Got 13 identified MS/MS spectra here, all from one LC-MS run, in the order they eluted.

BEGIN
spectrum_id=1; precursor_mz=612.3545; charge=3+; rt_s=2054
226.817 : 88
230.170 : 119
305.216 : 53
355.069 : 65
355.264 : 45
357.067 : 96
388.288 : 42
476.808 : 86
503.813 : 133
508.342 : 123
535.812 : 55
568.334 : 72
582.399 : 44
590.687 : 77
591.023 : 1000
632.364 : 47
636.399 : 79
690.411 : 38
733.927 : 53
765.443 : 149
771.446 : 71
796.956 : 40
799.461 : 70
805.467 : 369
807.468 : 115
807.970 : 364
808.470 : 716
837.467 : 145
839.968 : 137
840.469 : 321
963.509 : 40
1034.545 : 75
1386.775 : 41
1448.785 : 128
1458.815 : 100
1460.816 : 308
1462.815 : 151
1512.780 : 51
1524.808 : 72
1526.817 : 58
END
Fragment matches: 591.023 -> prec-CH4SO 3+ | 765.443 -> y4 | 508.342 -> y2 | 636.399 -> y3 | 1034.545 -> y7-CH4SO | 535.812 -> b4 2+ | 305.216 -> cleaved tag | 963.509 -> y6-CH4SO
Candidate: [+304.2071]-K[+304.2071]AM[+15.9949]DEQGK[+304.2071]
P(correct): 0.90
Formula: C60[13C]21H138N14[15N]6O24S

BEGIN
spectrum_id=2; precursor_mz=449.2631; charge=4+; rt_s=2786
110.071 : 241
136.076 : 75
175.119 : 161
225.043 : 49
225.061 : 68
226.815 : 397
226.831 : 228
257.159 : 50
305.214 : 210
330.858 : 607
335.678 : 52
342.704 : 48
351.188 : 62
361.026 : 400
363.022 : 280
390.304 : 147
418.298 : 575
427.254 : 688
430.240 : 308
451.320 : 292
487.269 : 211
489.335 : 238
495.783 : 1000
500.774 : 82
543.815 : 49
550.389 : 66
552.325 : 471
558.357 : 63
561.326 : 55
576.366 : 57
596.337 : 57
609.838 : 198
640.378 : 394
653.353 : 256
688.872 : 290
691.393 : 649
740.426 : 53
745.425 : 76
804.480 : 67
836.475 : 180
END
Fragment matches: 495.783 -> y9 2+ | 427.254 -> y8 2+ | 691.393 -> b4 | 330.858 -> y9 3+ | 418.298 -> b1 | 552.325 -> y10 2+ | 640.378 -> y6 | 430.240 -> y4 | 688.872 -> y13 2+ | 653.353 -> y12 2+ | 110.071 -> imm H | 489.335 -> b2 | 487.269 -> y9-NH3 2+ | 305.214 -> cleaved tag | 609.838 -> y11 2+ | 836.475 -> y8-NH3 | 175.119 -> y1 | 390.304 -> a1 | 804.480 -> b5 | 558.357 -> b3-H2O | 351.188 -> HGR internal | 576.366 -> b3 | 543.815 -> y10-NH3 2+
Candidate: [+304.2071]-LASDIHGRPLPSAR
P(correct): 0.99
Formula: C72[13C]7H133N23[15N]2O22

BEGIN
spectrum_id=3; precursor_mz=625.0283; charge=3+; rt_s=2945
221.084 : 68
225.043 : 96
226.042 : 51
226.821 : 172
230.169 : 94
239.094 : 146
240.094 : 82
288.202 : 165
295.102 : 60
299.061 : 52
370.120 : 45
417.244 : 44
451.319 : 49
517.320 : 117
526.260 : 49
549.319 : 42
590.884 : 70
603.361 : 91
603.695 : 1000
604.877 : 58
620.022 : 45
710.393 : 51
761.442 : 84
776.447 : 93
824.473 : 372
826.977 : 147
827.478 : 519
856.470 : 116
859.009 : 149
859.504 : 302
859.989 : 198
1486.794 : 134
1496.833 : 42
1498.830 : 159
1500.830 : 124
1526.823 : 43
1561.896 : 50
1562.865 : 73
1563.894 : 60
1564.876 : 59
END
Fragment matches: 603.695 -> prec-CH4SO 3+ | 288.202 -> y2 | 517.320 -> y6-CH4SO 2+ | 776.447 -> b5 | 604.877 -> b6 2+ | 417.244 -> y3 | 549.319 -> y6 2+
Candidate: [+304.2071]-GVTVDK[+304.2071]M[+15.9949]TELR
P(correct): 0.90
Formula: C68[13C]14H143N17[15N]4O25S

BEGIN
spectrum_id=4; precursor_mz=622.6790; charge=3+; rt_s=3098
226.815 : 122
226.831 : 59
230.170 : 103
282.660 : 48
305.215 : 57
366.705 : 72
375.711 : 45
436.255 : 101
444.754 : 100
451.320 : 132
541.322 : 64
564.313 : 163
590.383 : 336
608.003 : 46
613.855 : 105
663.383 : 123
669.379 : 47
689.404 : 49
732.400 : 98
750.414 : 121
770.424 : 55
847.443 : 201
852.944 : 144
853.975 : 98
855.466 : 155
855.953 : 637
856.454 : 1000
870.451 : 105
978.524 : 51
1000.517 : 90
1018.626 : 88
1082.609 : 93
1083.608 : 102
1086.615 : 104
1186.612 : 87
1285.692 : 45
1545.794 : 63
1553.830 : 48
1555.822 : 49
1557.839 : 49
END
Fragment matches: 564.313 -> b2 | 663.383 -> b3 | 750.414 -> b4 | 436.255 -> b1 | 444.754 -> y8 2+ | 732.400 -> b4-H2O | 1000.517 -> y9-NH3 | 1186.612 -> y11-NH3 | 541.322 -> y5-NH3 | 305.215 -> cleaved tag | 770.424 -> y7-NH3 | 978.524 -> b6 | 669.379 -> y6-NH3 | 1285.692 -> y12-NH3
Candidate: [+304.2071]-MQVSVETTQGLGRR
P(correct): 0.90
Formula: C71[13C]7H137N23[15N]2O25S

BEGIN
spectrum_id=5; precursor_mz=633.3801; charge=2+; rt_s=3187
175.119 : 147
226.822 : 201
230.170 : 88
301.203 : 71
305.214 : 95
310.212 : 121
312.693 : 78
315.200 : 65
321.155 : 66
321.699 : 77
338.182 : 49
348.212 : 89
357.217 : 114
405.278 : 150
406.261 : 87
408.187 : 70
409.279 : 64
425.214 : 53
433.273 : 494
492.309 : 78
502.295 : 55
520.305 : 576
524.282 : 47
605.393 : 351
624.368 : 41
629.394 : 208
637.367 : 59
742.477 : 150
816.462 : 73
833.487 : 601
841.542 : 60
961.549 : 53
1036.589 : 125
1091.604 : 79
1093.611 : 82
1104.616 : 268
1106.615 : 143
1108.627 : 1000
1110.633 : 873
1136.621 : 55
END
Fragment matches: 833.487 -> y7 | 433.273 -> b1 | 629.394 -> b3 | 405.278 -> a1 | 742.477 -> b4 | 175.119 -> y1 | 310.212 -> PVI internal | 305.214 -> cleaved tag | 816.462 -> y7-NH3 | 408.187 -> y3-NH3 | 321.155 -> y2-NH3 | 409.279 -> PVIV internal | 841.542 -> b5 | 637.367 -> y5 | 425.214 -> y3 | 338.182 -> y2 | 524.282 -> y4 | 624.368 -> prec-H2O 2+
Candidate: [+304.2071]-QPVIVSYR
P(correct): 0.99
Formula: C52[13C]7H97N13[15N]2O15

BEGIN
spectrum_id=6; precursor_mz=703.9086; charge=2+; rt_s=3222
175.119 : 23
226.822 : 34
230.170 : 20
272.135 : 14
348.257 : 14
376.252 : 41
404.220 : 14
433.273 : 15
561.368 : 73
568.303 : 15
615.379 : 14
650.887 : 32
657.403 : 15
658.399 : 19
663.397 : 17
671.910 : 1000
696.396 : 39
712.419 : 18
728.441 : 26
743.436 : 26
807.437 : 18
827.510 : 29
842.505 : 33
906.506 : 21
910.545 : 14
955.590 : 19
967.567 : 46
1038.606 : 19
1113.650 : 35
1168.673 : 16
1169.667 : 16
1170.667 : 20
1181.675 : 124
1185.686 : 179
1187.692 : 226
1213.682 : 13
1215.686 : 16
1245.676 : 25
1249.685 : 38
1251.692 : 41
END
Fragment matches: 671.910 -> prec-CH4SO 2+ | 967.567 -> y10-CH4SO | 376.252 -> b1 | 842.505 -> b7-CH4SO | 827.510 -> y8 | 728.441 -> y7 | 743.436 -> b6-CH4SO | 175.119 -> y1 | 906.506 -> b7 | 955.590 -> b8-CH4SO | 807.437 -> b6 | 657.403 -> y6 | 433.273 -> b2 | 910.545 -> y9-CH4SO | 272.135 -> y2-NH3 | 615.379 -> b4-CH4SO | 348.257 -> a1
Candidate: [+304.2071]-AGM[+15.9949]VAGVIVNR
P(correct): 0.90
Formula: C54[13C]7H108N16[15N]2O17S

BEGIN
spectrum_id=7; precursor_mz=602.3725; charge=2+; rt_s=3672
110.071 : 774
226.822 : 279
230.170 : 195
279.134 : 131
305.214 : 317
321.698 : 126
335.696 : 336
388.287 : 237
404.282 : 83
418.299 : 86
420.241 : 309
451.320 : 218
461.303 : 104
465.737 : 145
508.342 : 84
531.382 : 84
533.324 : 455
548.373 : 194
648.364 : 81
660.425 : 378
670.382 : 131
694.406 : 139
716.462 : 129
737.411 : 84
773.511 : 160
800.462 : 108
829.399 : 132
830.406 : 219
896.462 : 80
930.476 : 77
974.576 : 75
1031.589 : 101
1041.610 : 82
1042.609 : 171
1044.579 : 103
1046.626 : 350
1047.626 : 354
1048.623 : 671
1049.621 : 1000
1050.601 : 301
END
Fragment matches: 305.214 -> cleaved tag | 716.462 -> b4 | 800.462 -> y7 | 404.282 -> b1
Candidate: [+304.2071]-VAQIIAER
P(correct): 0.90
Formula: C47[13C]7H95N13[15N]2O15

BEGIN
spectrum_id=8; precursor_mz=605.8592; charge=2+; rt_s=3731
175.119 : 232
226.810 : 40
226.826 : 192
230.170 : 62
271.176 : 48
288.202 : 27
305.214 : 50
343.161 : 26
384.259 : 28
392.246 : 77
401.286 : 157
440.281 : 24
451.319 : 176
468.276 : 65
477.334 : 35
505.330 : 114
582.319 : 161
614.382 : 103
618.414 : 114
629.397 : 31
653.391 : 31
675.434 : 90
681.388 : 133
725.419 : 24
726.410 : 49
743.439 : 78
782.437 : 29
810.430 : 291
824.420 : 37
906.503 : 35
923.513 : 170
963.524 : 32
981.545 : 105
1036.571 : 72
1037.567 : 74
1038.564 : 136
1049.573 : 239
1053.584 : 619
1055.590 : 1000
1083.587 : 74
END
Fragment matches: 810.430 -> b4 | 175.119 -> y1 | 923.513 -> b5 | 582.319 -> b2 | 401.286 -> y3 | 681.388 -> b3 | 743.439 -> y6 | 468.276 -> b1 | 305.214 -> cleaved tag | 726.410 -> y6-NH3 | 271.176 -> y2-NH3 | 629.397 -> y5 | 653.391 -> a3 | 782.437 -> a4 | 384.259 -> y3-NH3 | 288.202 -> y2 | 343.161 -> NVE internal | 440.281 -> a1
Candidate: [+304.2071]-YNVELIR
P(correct): 0.99
Formula: C49[13C]7H92N12[15N]2O15

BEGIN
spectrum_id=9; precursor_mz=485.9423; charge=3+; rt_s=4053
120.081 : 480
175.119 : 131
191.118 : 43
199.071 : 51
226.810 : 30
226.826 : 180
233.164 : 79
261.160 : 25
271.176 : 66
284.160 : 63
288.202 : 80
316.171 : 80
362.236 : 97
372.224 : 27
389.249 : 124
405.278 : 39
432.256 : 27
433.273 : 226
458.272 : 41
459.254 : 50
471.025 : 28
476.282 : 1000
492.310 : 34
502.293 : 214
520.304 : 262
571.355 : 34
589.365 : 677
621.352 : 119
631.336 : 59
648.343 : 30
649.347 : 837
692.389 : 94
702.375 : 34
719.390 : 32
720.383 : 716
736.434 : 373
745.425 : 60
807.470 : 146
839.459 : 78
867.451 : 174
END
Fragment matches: 476.282 -> y4 | 649.347 -> b4 | 720.383 -> b5 | 589.365 -> y5 | 120.081 -> imm F | 736.434 -> y6 | 520.304 -> b3 | 433.273 -> b2 | 502.293 -> b3-H2O | 867.451 -> b6 | 807.470 -> y7 | 175.119 -> y1 | 389.249 -> y3 | 621.352 -> a4 | 362.236 -> b1 | 692.389 -> a5 | 288.202 -> y2 | 233.164 -> FI-CO internal | 839.459 -> a6 | 271.176 -> y2-NH3 | 631.336 -> b4-H2O | 459.254 -> y4-NH3 | 458.272 -> y4-H2O | 405.278 -> a2 | 492.310 -> a3 | 571.355 -> y5-H2O | 702.375 -> b5-H2O | 372.224 -> y3-NH3 | 261.160 -> FI internal
Candidate: [+304.2071]-GASEAFISTLR
P(correct): 0.99
Formula: C58[13C]7H107N15[15N]2O20

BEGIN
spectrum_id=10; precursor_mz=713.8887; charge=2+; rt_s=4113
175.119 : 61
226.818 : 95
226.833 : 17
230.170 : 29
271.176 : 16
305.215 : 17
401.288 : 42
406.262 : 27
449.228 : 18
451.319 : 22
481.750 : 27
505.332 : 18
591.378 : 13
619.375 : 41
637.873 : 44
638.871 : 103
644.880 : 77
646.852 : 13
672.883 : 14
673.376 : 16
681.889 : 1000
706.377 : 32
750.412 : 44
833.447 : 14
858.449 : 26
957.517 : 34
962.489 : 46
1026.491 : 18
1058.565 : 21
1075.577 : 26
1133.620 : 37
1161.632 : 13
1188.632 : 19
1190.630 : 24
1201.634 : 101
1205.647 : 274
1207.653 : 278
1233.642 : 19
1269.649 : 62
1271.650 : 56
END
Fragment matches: 681.889 -> prec-CH4SO 2+ | 175.119 -> y1 | 962.489 -> b6-CH4SO | 750.412 -> b4 | 401.288 -> y3 | 619.375 -> b3 | 957.517 -> y8-CH4SO | 406.262 -> b1 | 1075.577 -> b7-CH4SO | 858.449 -> y7-CH4SO | 505.332 -> b2 | 1026.491 -> b6 | 305.215 -> cleaved tag | 271.176 -> y2-NH3 | 833.447 -> b5-CH4SO | 591.378 -> a3
Candidate: [+304.2071]-TVNMM[+15.9949]ELIR
P(correct): 0.85
Formula: C54[13C]7H108N14[15N]2O18S2

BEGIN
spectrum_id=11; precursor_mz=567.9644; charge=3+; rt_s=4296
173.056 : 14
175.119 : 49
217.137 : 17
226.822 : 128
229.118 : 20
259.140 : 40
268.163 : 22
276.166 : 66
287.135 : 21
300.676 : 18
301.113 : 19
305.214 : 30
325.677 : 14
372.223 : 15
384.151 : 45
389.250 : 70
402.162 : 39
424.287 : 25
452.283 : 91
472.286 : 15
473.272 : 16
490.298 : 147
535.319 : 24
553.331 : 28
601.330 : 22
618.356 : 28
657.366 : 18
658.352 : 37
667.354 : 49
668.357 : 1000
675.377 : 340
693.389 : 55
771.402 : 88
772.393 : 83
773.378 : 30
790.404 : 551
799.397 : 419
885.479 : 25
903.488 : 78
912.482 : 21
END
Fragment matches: 668.357 -> b3 | 790.404 -> y7 | 799.397 -> b4 | 675.377 -> y6 | 490.298 -> y4 | 452.283 -> b1 | 771.402 -> a4 | 772.393 -> y7-H2O | 903.488 -> y8 | 389.250 -> y3 | 276.166 -> y2 | 175.119 -> y1 | 259.140 -> y2-NH3 | 402.162 -> DGQT internal | 658.352 -> y6-NH3 | 305.214 -> cleaved tag | 773.378 -> y7-NH3 | 553.331 -> b2 | 618.356 -> y5 | 885.479 -> y8-H2O | 424.287 -> a1 | 535.319 -> b2-H2O | 601.330 -> y5-NH3 | 287.135 -> GQT internal | 912.482 -> b5 | 229.118 -> ID internal | 301.113 -> DGQ internal | 300.676 -> y5-H2O 2+ | 657.366 -> y6-H2O | 473.272 -> y4-NH3 | 472.286 -> y4-H2O | 372.223 -> y3-NH3 | 173.056 -> DG internal
Candidate: [+304.2071]-FTDMIDGQTITR
P(correct): 0.99
Formula: C67[13C]7H121N17[15N]2O24S

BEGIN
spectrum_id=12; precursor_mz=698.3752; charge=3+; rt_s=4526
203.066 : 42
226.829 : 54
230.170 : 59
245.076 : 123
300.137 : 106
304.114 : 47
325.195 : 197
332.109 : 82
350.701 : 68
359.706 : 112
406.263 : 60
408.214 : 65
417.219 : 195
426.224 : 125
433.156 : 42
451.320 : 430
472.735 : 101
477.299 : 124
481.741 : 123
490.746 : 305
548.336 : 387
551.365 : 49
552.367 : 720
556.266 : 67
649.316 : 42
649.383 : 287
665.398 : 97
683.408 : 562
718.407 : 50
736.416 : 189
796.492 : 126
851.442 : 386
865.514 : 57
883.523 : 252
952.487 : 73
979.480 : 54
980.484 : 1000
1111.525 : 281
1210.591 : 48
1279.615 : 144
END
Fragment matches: 980.484 -> b7 | 552.367 -> y2 | 683.408 -> y3 | 451.320 -> y1 | 548.336 -> b3 | 851.442 -> b6 | 649.383 -> b4 | 1111.525 -> b8 | 883.523 -> y5 | 736.416 -> b5 | 1279.615 -> b10-H2O | 796.492 -> y4 | 477.299 -> b2 | 245.076 -> DE internal | 665.398 -> y3-H2O | 332.109 -> SDE internal | 952.487 -> a7 | 406.263 -> b1 | 865.514 -> y5-H2O | 718.407 -> b5-H2O | 1210.591 -> b9 | 304.114 -> TSD internal | 203.066 -> SD internal | 433.156 -> TSDE internal
Candidate: [+304.2071]-TAATSDEMVSLMTK[+304.2071]
P(correct): 0.99
Formula: C76[13C]14H155N17[15N]4O30S2

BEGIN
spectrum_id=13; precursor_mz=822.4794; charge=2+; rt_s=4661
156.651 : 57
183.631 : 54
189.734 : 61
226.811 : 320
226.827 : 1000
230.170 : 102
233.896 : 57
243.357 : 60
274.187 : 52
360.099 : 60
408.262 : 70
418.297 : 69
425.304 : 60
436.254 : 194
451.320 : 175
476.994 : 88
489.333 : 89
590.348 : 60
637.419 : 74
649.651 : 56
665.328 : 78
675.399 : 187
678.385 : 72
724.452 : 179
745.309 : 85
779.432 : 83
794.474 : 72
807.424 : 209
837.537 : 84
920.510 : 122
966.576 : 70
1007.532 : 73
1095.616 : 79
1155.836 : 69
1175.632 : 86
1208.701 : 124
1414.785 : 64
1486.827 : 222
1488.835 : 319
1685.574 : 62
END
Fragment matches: 807.424 -> b4 | 436.254 -> b1 | 724.452 -> y4 | 451.320 -> y1 | 1208.701 -> y8 | 920.510 -> b5 | 1175.632 -> b8-H2O | 837.537 -> y5 | 779.432 -> a4 | 1095.616 -> y7 | 637.419 -> y3 | 1007.532 -> b6 | 678.385 -> b3 | 966.576 -> y6 | 408.262 -> a1
Candidate: [+304.2071]-MLEEISSVK[+304.2071]
P(correct): 0.99
Formula: C60[13C]14H128N12[15N]4O22S

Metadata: The proteins underwent trypsin digestion. The peptides were measured on Orbitrap Fusion Lumos.